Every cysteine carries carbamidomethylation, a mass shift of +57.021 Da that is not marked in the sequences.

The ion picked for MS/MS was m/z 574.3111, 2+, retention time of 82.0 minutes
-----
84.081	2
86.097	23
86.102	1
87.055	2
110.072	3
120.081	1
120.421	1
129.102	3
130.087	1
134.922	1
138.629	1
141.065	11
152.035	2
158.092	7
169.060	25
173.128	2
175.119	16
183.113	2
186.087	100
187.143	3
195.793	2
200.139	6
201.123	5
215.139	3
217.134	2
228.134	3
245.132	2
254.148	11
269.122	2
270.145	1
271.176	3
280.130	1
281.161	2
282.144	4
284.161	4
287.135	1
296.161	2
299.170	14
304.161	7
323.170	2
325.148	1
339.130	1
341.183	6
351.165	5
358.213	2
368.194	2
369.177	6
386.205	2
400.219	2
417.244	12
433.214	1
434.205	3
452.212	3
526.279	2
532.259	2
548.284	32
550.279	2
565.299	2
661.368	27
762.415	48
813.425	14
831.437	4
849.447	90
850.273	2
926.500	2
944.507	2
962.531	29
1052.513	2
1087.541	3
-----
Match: ANLSTLMIER, probability 99%
Chemical formula: C48H86N14O16S; Precursor mass error: +0.8 ppm; Backbone bonds with an ion: 8 of 9; Precursor neutral mass: 1146.608 Da; Stretches of unproven order: A1-N2
Explained peaks: 86.097 Imm-L/I | 87.055 Imm-N | 158.092 a2+ | 169.060 b2-NH3+ | 173.128 internal LS-CO | 175.119 y1+ | 183.113 internal LS-H2O | 186.087 b2+ | 187.143 internal TL-CO | 200.139 internal NL-CO | 201.123 internal LS | 215.139 internal TL | 217.134 internal LM-CO | 228.134 internal NL | 245.132 internal LM | 271.176 a3+ | 281.161 b3-H2O+ | 282.144 b3-NH3+ | 287.135 y2-NH3+ | 299.170 b3+ | 304.161 y2+ | 358.213 internal LMI | 368.194 b4-H2O+ | 369.177 b4-NH3+ | 386.205 b4+ | 400.219 y3-NH3+ | 417.244 y3+ | 548.284 y4+ | 565.299 parent-H2O++ | 661.368 y5+ | 762.415 y6+ | 831.437 y7-H2O+ | 849.447 y7+ | 962.531 y8+

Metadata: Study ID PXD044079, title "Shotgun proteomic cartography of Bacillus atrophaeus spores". Species of origin: Bacillus atrophaeus ATCC 9372. Recorded for this sample: strain: ATCC 9372; material: spores; extract: SDS-PAGE single band, trypsin digest. Proteins were cut into peptides with trypsin. Acquisition was done on Q Exactive HF.